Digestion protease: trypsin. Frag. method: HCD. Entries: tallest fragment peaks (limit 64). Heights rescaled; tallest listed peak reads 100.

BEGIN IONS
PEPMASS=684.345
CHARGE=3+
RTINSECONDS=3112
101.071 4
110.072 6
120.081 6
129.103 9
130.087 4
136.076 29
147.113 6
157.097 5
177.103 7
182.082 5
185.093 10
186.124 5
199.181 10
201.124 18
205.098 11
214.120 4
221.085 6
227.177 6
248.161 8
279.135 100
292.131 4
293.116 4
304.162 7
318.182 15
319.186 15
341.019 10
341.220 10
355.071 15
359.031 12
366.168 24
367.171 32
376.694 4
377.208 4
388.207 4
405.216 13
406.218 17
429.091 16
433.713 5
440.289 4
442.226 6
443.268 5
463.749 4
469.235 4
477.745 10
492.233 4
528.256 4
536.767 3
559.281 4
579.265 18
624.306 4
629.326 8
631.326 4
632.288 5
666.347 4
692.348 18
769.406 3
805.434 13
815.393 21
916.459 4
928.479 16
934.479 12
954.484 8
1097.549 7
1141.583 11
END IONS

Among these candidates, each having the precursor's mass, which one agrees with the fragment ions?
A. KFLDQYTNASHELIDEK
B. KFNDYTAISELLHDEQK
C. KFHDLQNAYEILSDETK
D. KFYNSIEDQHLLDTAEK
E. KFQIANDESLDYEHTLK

C, peptide KFHDLQNAYEILSDETK. Matched fragment ions of the b and y series: 2 for A, 2 for B, 15 for C, 2 for D and 1 for E.

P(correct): 99%
Assignments: [(101.071, "imm Q"), (110.072, "imm H"), (120.081, "imm F"), (129.103, "y(1)-H2O"), (130.087, "y(1)-NH3"), (136.076, "imm Y"), (147.113, "y(1)"), (248.161, "y(2)"), (376.694, "b(6)-NH3++"), (377.208, "y(3)"), (433.713, "b(7)-NH3++"), (442.226, "b(7)++"), (469.235, "b(8)-NH3++"), (477.745, "b(8)++"), (492.233, "y(4)"), (528.256, "b(4)"), (559.281, "b(9)++"), (579.265, "y(5)"), (692.348, "y(6)"), (769.406, "b(6)"), (805.434, "y(7)"), (916.459, "y(8)-H2O"), (934.479, "y(8)"), (954.484, "b(8)"), (1097.549, "y(9)")]